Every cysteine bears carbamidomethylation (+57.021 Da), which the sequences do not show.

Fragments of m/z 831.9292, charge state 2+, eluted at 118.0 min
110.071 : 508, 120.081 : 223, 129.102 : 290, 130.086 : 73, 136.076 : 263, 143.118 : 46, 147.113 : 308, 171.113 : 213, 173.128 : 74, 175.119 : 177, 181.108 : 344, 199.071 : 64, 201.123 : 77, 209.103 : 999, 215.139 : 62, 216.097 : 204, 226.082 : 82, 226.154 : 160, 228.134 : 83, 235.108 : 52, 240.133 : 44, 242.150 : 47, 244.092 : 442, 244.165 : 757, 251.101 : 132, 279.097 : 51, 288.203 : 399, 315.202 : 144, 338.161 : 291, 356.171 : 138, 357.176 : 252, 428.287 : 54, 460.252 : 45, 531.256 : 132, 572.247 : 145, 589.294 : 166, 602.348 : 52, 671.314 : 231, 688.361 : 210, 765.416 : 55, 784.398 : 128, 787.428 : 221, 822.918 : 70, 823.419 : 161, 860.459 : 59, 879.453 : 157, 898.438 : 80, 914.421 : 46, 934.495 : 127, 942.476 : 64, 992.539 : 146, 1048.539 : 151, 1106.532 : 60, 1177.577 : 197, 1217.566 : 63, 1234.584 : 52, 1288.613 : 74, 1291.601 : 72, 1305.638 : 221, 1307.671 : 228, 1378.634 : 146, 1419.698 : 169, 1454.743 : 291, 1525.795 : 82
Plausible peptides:
- HAFSEVINYSSLAPK	0.99
Modified residues: none; Calculated mass: 1661.8413 Da; Precursor error: +1.5 ppm; Intensity explained: 64%; Stretches of unproven order: S4-E5
Explained peaks: 209.103 b2, 244.165 y2, 110.071 immonium H, 181.108 a2, 147.113 y1, 1454.743 y13, 338.161 b3-18, 129.102 y1-18, 136.076 immonium Y, 671.314 b6, 1307.671 y12, 120.081 immonium F, 1419.698 b13, 823.419 parent-17(2+), 226.154 y2-18, 879.453 y8, 992.539 y9, 572.247 b5, 315.202 y3, 356.171 b3, 251.101 internal YS, 531.256 b9(2+), 784.398 b7, 228.134 internal IN, 1525.795 y14, 898.438 b8, 201.123 internal SL, 173.128 internal SL-28, 130.086 y1-17, 822.918 parent-18(2+), 1217.566 b11-18, 765.416 y7, 428.287 y4, 602.348 y6, 235.108 internal FS

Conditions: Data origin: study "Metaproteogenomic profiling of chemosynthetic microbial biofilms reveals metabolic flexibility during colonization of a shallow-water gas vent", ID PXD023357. Sample conditions: organism: microbial mat metagenome (Epsilon- and Gammaproteobacteria); material: filamentous microbial biofilm; setting: shallow-water marine gas vent, about 3 m depth; extract: total protein, Laemmli buffer and urea, in-gel trypsin digest; method: label-free nanoLC-MS/MS, C18, Q Exactive HF, data-dependent acquisition. Digested with trypsin.